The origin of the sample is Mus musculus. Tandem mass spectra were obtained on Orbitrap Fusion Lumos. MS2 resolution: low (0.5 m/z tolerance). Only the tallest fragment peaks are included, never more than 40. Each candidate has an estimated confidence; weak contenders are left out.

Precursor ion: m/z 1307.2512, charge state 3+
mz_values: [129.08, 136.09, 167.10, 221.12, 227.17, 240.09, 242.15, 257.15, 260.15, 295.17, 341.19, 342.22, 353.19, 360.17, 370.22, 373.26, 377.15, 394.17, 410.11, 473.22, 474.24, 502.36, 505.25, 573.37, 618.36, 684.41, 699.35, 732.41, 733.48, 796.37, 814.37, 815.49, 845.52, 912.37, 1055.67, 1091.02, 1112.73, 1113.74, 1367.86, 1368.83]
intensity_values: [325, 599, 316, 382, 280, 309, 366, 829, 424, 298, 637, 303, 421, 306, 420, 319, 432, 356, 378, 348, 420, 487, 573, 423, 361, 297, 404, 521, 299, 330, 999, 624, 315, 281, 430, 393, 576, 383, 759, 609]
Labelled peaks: -
Best candidate: none found
Observed mass: 3918.732 Da